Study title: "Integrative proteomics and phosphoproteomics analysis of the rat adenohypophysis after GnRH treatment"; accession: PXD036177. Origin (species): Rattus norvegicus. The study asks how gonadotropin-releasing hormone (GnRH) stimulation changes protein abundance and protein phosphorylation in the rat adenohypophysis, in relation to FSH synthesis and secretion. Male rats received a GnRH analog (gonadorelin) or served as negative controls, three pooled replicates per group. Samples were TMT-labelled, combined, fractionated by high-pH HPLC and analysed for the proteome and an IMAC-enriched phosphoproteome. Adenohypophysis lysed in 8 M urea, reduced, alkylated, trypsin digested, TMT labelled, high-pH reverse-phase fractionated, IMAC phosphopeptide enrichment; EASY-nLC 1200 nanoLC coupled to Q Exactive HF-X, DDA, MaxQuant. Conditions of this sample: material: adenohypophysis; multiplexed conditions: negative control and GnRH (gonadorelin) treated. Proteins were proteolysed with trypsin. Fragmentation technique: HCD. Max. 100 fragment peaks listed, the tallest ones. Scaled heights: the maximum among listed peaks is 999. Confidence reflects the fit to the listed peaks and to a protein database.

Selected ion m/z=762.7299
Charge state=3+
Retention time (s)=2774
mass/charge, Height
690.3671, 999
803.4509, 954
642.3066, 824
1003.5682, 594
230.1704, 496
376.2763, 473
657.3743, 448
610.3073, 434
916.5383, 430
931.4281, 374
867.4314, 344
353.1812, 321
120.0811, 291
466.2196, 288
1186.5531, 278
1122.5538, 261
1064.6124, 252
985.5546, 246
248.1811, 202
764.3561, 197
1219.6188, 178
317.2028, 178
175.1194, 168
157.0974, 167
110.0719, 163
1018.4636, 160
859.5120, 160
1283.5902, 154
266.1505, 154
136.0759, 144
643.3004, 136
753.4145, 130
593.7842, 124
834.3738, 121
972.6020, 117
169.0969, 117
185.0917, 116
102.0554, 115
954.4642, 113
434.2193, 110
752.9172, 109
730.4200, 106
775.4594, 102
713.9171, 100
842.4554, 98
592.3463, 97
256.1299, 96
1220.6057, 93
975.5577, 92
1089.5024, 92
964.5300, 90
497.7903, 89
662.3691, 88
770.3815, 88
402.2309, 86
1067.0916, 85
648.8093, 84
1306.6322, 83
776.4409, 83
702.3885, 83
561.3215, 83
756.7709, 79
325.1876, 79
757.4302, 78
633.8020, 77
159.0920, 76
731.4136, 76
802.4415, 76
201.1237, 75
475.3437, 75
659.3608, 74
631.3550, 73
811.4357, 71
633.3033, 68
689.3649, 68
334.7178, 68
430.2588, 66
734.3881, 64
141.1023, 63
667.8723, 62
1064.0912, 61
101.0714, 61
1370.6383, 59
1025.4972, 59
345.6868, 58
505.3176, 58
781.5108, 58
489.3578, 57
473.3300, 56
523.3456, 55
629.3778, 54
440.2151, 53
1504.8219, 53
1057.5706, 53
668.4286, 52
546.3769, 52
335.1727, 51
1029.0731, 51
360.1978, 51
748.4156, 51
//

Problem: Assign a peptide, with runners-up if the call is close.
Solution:
- [TMT6plex]-SPFEIISPPASPPEM[Oxidation]TGQR: 0.99

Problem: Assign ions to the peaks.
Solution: 690.3671 -> b4, 803.4509 -> b5, 642.3066 -> y12^2, 1003.5682 -> b7, 230.1704 -> whole tag, 610.3073 -> y12-CH4SO^2, 916.5383 -> b6, 931.4281 -> y8, 867.4314 -> y8-CH4SO, 353.1812 -> internal SPPA, 120.0811 -> imm. F, 466.2196 -> y8^2, 1186.5531 -> y11, 1122.5538 -> y11-CH4SO, 985.5546 -> b7-H2O, 317.2028 -> b1, 175.1194 -> y1, 157.0974 -> internal SP-CO, 1018.4636 -> y9, 266.1505 -> internal PPA, 593.7842 -> y11^2, 834.3738 -> y7, 169.0969 -> internal PA, 185.0917 -> internal SP, 102.0554 -> imm. E, 954.4642 -> y9-CH4SO, 434.2193 -> y8-CH4SO^2, 775.4594 -> a5, 256.1299 -> internal PAS, 1089.5024 -> y10, 662.3691 -> a4, 770.3815 -> y7-CH4SO, 1306.6322 -> y13-CH4SO, 561.3215 -> b3, 633.8020 -> y12-H2O^2+i, 201.1237 -> internal IS, 633.3033 -> y12-H2O^2, 141.1023 -> internal PA-CO, 101.0714 -> imm. Q, 1370.6383 -> y13, 1025.4972 -> y10-CH4SO, 360.1978 -> y3

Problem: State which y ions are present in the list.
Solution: y1, y3, y7, y8, y9, y10, y11, y12 and y13.

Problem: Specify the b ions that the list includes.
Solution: b1, b3, b4, b5, b6 and b7.